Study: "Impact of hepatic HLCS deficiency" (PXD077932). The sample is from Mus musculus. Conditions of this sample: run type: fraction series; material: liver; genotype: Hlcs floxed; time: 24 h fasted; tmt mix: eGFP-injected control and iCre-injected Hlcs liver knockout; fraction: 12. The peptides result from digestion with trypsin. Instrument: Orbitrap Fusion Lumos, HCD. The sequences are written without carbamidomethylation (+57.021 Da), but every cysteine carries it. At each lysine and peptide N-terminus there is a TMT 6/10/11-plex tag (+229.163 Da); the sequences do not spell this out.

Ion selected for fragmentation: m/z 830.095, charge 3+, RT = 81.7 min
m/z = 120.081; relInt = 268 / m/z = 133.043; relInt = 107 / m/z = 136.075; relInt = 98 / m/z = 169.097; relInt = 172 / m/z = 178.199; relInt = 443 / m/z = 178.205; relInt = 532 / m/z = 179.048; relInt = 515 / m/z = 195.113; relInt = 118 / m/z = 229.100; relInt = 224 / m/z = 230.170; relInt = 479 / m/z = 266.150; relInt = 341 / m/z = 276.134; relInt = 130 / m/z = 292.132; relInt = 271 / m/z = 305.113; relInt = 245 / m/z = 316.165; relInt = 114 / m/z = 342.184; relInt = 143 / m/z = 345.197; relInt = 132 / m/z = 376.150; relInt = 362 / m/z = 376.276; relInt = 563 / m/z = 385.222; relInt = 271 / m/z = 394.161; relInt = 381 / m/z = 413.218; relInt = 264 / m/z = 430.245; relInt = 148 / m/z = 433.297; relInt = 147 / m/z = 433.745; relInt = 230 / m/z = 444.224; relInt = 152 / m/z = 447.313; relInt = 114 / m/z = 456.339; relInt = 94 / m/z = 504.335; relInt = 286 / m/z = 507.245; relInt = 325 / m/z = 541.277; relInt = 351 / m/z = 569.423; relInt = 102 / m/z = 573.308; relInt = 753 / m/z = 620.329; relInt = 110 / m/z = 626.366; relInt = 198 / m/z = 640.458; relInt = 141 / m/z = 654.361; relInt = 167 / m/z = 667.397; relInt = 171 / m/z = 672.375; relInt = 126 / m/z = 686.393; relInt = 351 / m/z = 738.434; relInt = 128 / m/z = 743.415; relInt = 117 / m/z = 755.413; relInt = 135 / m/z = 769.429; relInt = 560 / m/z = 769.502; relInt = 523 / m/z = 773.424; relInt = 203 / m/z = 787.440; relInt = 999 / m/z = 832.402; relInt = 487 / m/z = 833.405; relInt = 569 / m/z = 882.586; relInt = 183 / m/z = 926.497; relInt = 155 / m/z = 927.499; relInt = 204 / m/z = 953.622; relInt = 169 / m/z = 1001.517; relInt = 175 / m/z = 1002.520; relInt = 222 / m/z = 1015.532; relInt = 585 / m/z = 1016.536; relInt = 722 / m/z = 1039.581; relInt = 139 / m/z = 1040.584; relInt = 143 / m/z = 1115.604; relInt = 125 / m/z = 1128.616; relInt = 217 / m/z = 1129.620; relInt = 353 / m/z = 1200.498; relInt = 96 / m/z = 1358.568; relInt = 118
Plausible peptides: {"LLIAELAISACEFM(+15.99)FEETR": "high, 90%"}
Chemical formula: C108[13C]4H179N24[15N]O34S2
Intensity explained: 13%
Protein: Long-chain specific acyl-CoA dehydrogenase, mitochondrial (Acadl, P51174)
Taxon: Mus musculus
Annotation:
120.08 → immonium F
133.04 → immonium C(cam)
230.17 → cleaved tag
456.34 → b2
569.42 → b3
640.46 → b4
769.50 → b5
882.59 → b6
953.62 → b7
1200.50 → y9-CH4SO
1358.57 → y11-CH4SO